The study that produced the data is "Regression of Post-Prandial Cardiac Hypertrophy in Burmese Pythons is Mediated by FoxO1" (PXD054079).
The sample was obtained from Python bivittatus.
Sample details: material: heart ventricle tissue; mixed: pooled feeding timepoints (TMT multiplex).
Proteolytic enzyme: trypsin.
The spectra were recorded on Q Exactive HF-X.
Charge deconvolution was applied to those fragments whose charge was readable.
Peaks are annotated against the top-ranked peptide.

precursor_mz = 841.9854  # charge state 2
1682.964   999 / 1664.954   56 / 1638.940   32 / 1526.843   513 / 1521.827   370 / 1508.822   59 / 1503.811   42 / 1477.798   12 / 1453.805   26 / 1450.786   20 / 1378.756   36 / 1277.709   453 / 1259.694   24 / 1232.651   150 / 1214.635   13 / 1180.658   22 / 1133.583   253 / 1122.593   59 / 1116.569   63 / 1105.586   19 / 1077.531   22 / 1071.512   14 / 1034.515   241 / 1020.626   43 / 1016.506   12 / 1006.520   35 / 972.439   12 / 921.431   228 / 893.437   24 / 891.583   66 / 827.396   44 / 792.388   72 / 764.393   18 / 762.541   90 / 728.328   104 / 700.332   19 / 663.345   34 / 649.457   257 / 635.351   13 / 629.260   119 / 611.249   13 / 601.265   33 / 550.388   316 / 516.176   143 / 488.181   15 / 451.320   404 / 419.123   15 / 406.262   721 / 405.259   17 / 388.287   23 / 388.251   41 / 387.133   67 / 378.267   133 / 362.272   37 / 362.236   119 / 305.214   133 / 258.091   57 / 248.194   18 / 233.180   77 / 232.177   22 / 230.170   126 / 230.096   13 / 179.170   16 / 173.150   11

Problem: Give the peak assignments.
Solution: 451.320 is y1, 550.388 is y2, 649.457 is y3, 762.541 is y4, 891.583 is y5, 1020.626 is y6, 1180.658 is y7, 1277.709 is y8, 406.262 is b1, 663.345 is b3, 792.388 is b4, 921.431 is b5, 1034.515 is b6, 1133.583 is b7, 1232.651 is b8, 1259.694 is y8-H2O, 1016.506 is b6-H2O, 1214.635 is b8-H2O, 378.267 is a1, 635.351 is a3, 764.393 is a4, 893.437 is a5, 1006.520 is a6, 1105.586 is a7, 1682.964 is precursor, 230.096 is PC[Carbamidomethyl]-CO internal, 258.091 is PC[Carbamidomethyl] internal, 387.133 is PC[Carbamidomethyl]E internal, 419.123 is C[Carbamidomethyl]EE internal, 516.176 is PC[Carbamidomethyl]EE internal, 629.260 is PC[Carbamidomethyl]EEI internal, 728.328 is PC[Carbamidomethyl]EEIV internal, 305.214 is cleaved tag

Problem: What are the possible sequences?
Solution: [TMTpro]-TPC[Carbamidomethyl]EEIVVK[TMTpro]
Confidence: 99%

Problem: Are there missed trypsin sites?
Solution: No, none.

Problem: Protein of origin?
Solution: Filamin-A isoform X1 (FLNA, A0A9F2N943), residues 2602 to 2610.